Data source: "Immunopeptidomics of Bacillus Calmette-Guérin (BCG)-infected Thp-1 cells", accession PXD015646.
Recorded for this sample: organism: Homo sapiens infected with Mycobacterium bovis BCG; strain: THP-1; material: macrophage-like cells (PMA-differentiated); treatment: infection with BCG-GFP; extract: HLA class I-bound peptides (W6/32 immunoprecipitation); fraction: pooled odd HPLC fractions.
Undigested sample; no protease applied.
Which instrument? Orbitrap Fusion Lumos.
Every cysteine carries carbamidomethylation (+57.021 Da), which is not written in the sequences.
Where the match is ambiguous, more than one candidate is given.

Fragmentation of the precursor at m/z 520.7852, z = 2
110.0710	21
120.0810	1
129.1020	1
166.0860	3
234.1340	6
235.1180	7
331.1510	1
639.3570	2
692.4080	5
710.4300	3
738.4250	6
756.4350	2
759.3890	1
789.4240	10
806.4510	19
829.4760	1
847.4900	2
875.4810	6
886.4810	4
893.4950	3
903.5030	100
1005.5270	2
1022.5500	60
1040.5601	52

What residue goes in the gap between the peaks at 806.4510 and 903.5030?
Measured gap 97.0520 versus residue mass 97.0528: a match to proline (P).

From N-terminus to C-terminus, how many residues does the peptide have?
The peptide has 9 residues.

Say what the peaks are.
immonium H 110.0710 | immonium F 120.0810 | y1 166.0860 | b2 235.1180 | b3-H2O 331.1510 | int(PNTRIG) 639.3570 | y6 692.4080 | b7-NH3 759.3890 | y7-NH3 789.4240 | y7 806.4510 | a8 847.4900 | b8 875.4810 | y8-NH3 886.4810 | y8 903.5030 | parent 1040.5601

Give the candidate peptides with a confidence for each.
HPNTRIGVF, almost certain, 99%

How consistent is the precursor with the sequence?
Error in ppm: -0.4 (calculated m/z 520.7854).

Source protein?
NADPH oxidase 2 (CYBB, P04839, Homo sapiens), residues 527 to 535.